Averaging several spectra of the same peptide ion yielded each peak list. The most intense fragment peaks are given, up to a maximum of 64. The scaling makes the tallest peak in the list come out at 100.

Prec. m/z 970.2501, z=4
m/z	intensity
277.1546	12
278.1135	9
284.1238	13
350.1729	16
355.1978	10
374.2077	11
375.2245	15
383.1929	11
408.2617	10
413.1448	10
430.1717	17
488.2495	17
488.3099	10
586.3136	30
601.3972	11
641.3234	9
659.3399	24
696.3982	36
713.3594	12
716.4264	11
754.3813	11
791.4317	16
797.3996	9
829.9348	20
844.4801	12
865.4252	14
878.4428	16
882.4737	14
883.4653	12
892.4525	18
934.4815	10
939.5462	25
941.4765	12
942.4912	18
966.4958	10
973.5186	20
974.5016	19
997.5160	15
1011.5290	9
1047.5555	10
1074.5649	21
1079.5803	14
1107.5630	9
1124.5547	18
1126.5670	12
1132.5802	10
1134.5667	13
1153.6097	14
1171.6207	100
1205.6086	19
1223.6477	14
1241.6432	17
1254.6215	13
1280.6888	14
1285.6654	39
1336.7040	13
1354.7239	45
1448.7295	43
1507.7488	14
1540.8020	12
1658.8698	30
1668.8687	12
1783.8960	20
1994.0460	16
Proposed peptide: YIGPEVPKEDLIWQDPLPQ[Deamidated]PIYNPTEQDIIDLK (prob. 0.75) / YIGPEVPKEDLIWQ[Deamidated]DPLPQPIYNPTEQDIIDLK (prob. 0.20)
Same sequence; the site is what is uncertain.
Protein match: Catalase-peroxidase (katG, P13029); Species: Escherichia coli
Labelled peaks (first sequence): 277.15: b2, 278.11: internal YN, 284.12: internal GPE, 355.20: internal PKE, 374.21: internal PIY, 375.22: y3, 383.19: internal GPEV, 430.17: internal WQD, 488.25: internal PIYN, 488.31: y4, 586.31: y10++, 601.40: y5, 641.32: b6-H2O, 659.34: b6, 696.40: internal PKEDLI, 716.43: y6, 829.93: y14++, 844.48: y7, 892.45: b15++, 934.48: y16-NH3++, 973.52: y8, 997.52: b17++, 1074.56: y9, 1153.61: y10-H2O, 1171.62: y10, 1223.65: b11-H2O, 1241.64: b11, 1285.67: y11, 1336.70: b12-H2O, 1354.72: b12, 1448.73: y12, 1540.80: b13, 1658.87: y14, 1668.87: b14, 1783.90: b15, 1994.05: b17

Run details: Species: Escherichia coli. Fragmentation was carried out by HCD.